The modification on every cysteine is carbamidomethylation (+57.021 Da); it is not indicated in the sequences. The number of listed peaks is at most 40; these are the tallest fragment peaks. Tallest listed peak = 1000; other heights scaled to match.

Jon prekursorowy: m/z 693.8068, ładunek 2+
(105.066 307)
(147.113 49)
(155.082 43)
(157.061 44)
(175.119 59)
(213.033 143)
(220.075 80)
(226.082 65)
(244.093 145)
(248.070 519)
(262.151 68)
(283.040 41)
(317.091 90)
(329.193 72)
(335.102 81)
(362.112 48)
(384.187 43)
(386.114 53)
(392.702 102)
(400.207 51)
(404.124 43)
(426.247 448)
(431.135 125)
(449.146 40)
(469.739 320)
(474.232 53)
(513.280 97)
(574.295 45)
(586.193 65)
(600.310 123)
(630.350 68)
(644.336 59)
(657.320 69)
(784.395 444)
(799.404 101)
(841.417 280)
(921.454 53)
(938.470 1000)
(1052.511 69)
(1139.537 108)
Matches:
1) SCSNPGPSSSPPGR | 99%
Elemental formula: C54H87N19O22S
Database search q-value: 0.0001
From protein: Properdin-like (LOC115576203, A0A671W494)
Location: 522-535
Organism: Sparus aurata
Observed mass: 1385.599 Da
Peaks accounted for: 155.082 int PG, 175.119 y1, 220.075 a2, 248.070 b2, 317.091 b3-18, 329.193 y3, 335.102 b3, 362.112 int CSN, 384.187 y8-17(2+), 392.702 y8(2+), 426.247 y4, 431.135 b4-18, 449.146 b4, 469.739 y10(2+), 513.280 y5, 586.193 b6-17, 600.310 y6, 784.395 y8, 841.417 y9, 938.470 y10, 1052.511 y11, 1139.537 y12

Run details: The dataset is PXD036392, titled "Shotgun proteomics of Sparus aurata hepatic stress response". The biological source of the sample is Sparus aurata. Conditions of this sample: material: liver; trial: net handling; time: 45 days. Digestion enzyme: trypsin. The experiment used Q Exactive as its mass spectrometer.